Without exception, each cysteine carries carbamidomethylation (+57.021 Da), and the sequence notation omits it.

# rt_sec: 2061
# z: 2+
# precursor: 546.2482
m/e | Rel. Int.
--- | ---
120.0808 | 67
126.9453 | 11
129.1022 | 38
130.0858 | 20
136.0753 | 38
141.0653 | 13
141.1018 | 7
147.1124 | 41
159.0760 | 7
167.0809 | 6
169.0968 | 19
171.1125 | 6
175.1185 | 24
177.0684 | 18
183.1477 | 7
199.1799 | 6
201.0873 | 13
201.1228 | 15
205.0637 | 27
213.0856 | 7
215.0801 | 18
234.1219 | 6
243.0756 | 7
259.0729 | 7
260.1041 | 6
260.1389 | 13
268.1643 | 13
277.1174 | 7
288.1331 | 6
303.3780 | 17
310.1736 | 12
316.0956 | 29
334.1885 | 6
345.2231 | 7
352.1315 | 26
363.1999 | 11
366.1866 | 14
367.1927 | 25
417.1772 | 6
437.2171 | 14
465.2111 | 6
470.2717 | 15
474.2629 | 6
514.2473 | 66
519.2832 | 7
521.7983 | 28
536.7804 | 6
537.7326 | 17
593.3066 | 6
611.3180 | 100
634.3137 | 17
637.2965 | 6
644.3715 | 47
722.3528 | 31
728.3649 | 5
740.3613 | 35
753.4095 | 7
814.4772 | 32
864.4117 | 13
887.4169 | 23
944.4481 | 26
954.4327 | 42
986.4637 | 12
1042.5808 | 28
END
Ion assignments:
- 147.1124: y1 +K
- 310.1736: y2 +Y
- 367.1927: y3 +G
- 611.3180: y5 +PF
- 740.3613: y6 +E
- 887.4169: y7 +F
- 944.4481: y8 +G
- 205.0637: b2 +M(ox)G
- 352.1315: b3 +F
- 129.1022: y1-H2O
- 130.0858: y1-NH3
- 722.3528: y6-H2O
- 141.0653: b2-CH4SO
- 288.1331: b3-CH4SO
- 417.1772: b4-CH4SO
- 177.0684: a2
- 514.2473: parent-CH4SO++
- 537.7326: parent-NH3++
- 277.1174: internal FE
- 465.2111: internal PFGY
- 120.0808: imm(F)
- 136.0753: imm(Y)
Proposed peptide: M(ox)GFEPFGYK [high, 99%]
Mods: oxidation on M1 | Elemental formula: C52H70N10O14S | Calculated mass: 1090.4794 Da | Mass error: +2.3 ppm | Explained intensity: 53% | Backbone bonds with an ion: 7 of 8 | Protein match: 4-hydroxyphenylpyruvate dioxygenase (hpd, A0A2B4R995) | Protein's organism: Stylophora pistillata | Order taken from the database: P5-F6

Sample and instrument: enzyme=trypsin. Fragmentation: HCD.